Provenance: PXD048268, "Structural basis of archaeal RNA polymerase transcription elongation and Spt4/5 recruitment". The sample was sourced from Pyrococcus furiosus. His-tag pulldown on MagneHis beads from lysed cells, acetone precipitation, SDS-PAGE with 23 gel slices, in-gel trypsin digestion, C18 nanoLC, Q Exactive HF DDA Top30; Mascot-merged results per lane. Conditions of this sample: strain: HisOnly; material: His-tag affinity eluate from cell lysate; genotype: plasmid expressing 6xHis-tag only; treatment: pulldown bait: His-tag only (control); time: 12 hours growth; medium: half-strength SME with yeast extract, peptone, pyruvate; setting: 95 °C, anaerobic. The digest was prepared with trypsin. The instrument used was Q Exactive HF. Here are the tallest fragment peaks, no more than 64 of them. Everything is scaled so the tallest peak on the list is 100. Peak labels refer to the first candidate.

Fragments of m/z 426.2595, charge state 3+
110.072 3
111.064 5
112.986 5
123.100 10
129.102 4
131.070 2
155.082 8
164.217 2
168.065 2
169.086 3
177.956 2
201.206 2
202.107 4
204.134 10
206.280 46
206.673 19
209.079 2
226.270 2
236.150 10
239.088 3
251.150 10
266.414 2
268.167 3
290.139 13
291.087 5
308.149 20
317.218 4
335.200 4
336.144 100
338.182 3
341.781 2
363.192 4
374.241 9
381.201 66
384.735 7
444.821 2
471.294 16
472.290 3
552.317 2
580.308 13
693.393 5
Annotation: 204.13 [y2] | 317.22 [y3] | 374.24 [y4] | 471.29 [y5] | 236.15 [y5(2+)] | 251.15 [b2] | 338.18 [b3] | 580.31 [b5] | 693.39 [b6] | 129.10 [y1-H2O] | 552.32 [a5] | 110.07 [H immonium]
Top candidate: LHSLELLPGIGK, secure
Mods: none
Elemental formula: C59H101N15O16
Monoisotopic mass: 1275.7551 Da
Matched intensity: 20%
Backbone bonds with an ion: 8 of 11
Organism: Pyrococcus furiosus